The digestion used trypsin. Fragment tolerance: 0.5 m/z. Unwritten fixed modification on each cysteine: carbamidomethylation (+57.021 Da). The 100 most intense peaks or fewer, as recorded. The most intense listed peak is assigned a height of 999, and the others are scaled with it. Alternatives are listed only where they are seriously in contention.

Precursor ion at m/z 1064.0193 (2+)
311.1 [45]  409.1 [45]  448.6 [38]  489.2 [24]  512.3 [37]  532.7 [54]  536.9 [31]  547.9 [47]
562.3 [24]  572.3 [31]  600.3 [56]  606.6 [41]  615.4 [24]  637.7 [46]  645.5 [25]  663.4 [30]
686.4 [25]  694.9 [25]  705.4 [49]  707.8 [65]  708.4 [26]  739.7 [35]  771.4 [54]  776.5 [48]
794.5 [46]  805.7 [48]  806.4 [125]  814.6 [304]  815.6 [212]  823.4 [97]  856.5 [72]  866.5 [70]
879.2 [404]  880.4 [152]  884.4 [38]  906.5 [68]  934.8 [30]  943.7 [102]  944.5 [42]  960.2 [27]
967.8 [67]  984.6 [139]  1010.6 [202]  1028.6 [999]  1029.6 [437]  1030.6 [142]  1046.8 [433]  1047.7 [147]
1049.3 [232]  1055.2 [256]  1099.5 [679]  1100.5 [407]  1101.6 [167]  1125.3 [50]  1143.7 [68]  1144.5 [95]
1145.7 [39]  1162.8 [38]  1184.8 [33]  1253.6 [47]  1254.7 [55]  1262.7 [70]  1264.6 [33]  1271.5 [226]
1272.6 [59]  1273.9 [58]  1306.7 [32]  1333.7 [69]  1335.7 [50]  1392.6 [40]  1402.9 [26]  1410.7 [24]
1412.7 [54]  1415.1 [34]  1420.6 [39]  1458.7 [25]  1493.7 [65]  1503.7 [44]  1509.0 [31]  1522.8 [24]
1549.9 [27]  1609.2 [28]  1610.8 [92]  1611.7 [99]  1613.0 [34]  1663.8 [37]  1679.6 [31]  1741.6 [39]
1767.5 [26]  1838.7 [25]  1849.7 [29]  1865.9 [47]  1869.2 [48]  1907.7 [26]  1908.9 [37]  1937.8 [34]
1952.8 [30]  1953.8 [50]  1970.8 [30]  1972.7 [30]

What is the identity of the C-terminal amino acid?
That is arginine (R).

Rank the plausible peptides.
LQEESLRQDYASTSASVSR [confident, 99%]

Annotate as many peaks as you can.
794.5 [y8], 1028.6 [y10], 1143.7 [y11], 572.3 [y11^2], 1271.5 [y12], 814.6 [y15^2], 879.2 [y16^2], 943.7 [y17^2], 856.5 [b7], 984.6 [b8], 1099.5 [b9], 1262.7 [b10], 1333.7 [b11], 1420.6 [b12], 1865.9 [b17], 1952.8 [b18], 776.5 [y8-18], 1010.6 [y10-18], 1253.6 [y12-18], 1410.7 [y13-17], 1522.8 [y14-18], 1610.8 [y15-17], 1503.7 [b13-18], 1493.7 [a13], 1055.2 [prec-18^2], 1029.6 [y10 iso1], 1100.5 [b9 iso1], 1272.6 [y12 iso1], 1611.7 [y15-17 iso1]

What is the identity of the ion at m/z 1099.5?
The annotation at m/z 1099.5 is b9, which stands for the first 9 residues (LQEESLRQD), charge 1+.

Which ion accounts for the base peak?
You are looking at y10 at m/z 1028.6, which corresponds to the last 10 residues (YASTSASVSR), charge 1+.